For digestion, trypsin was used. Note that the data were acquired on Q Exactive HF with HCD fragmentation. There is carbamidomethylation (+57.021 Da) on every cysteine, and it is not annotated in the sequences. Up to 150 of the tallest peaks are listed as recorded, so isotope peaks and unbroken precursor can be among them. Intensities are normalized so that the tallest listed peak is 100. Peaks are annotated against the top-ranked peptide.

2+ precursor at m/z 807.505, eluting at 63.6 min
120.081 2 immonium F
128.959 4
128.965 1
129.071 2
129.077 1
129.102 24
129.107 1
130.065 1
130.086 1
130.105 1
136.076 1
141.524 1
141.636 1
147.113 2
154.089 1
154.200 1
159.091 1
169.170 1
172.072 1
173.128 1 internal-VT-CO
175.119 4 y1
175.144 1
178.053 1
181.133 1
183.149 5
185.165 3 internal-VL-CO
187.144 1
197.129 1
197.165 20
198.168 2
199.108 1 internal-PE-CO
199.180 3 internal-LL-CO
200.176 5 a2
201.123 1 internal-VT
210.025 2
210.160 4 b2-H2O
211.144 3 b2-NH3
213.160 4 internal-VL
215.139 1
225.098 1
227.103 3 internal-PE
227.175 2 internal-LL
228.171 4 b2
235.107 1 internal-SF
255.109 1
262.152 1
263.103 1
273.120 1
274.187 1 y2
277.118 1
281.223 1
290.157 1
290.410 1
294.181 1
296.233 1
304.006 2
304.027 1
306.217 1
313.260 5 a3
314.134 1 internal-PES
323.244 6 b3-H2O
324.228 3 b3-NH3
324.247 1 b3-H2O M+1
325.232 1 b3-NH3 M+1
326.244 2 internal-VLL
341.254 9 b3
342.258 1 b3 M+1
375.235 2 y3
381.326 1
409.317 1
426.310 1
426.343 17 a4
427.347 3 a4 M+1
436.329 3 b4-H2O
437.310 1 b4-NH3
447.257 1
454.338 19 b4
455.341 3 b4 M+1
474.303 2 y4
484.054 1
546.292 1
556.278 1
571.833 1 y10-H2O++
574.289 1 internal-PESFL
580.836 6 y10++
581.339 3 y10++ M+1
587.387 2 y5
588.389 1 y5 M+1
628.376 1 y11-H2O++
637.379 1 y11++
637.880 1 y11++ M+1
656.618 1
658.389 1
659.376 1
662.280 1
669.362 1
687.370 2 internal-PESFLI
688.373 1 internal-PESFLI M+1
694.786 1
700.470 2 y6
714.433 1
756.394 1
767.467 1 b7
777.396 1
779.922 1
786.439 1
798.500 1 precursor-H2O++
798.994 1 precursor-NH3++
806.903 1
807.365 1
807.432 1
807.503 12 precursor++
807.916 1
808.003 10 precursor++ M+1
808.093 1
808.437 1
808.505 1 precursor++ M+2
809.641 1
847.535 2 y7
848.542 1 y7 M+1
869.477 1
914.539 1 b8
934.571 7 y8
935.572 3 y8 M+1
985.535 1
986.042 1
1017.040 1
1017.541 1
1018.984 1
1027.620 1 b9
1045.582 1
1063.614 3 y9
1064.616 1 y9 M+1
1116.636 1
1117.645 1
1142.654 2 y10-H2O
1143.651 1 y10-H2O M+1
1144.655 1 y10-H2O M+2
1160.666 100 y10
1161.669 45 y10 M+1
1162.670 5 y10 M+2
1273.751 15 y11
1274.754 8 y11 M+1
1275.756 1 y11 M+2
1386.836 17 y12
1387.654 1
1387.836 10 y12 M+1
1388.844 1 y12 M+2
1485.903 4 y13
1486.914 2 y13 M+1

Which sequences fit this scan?
KVLLPESFLIVTVR
ID confidence: very strong, 99%

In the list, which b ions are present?
b2, b3, b4, b7, b8 and b9.

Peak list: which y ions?
y1, y2, y3, y4, y5, y6, y7, y8, y9, y10, y11, y12 and y13.

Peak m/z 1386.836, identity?
Ion y12 is the peak at m/z 1386.836: the last 12 residues (LLPESFLIVTVR), charge 1+.

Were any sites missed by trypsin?
missed=1; after K1.